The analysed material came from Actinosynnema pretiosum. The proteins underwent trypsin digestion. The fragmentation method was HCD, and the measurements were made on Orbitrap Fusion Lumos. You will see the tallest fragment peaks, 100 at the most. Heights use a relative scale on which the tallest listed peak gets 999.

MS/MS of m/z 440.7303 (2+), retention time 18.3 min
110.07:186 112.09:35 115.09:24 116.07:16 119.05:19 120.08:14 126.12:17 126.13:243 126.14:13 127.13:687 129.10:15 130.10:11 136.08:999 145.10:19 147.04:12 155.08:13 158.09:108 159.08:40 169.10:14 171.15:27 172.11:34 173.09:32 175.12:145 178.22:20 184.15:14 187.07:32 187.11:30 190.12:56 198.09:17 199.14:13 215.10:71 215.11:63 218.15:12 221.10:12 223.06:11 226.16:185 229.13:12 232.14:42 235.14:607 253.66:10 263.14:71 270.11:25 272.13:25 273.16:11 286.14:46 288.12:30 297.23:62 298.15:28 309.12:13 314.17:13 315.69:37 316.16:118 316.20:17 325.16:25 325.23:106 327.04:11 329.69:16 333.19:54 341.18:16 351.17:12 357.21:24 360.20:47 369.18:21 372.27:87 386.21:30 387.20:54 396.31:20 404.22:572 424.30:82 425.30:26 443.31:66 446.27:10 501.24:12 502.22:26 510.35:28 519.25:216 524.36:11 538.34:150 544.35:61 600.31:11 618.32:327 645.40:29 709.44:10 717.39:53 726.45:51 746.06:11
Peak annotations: 175.12 y1 +R, 232.14 y2 +G, 333.19 y3 +T, 404.22 y4 +A, 519.25 y5 +D, 618.32 y6 +V, 717.39 y7 +V, 263.14 b2 +YV, 158.09 y1-NH3, 215.11 y2-NH3, 316.16 y3-NH3, 386.21 y4-H2O, 387.20 y4-NH3, 501.24 y5-H2O, 502.22 y5-NH3, 600.31 y6-H2O, 235.14 a2, 145.10 int(AT-CO), 155.08 int(AT-H2O), 159.08 int(TG), 171.15 int(VV-CO), 173.09 int(AT), 187.07 int(DA), 187.11 int(VD-CO), 199.14 int(VV), 215.10 int(VD), 270.11 int(DAT-H2O), 286.14 int(VDA), 288.12 int(DAT), 314.17 int(VVD), 112.09 R-NH3 immonium, 136.08 Y immonium
Match: YVVDATGR [0.99]
Modified residues: none | Calculated mass: 879.4450 Da | Mass error: +1.2 ppm | Bond coverage: 7 of 7 | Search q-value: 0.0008 | Protein match: FAD-dependent oxidoreductase (KCV87_04040, A0A1U9Y7R3) | Location: 160-167 | Organism: Actinosynnema pretiosum | Precursor neutral mass: 879.446 Da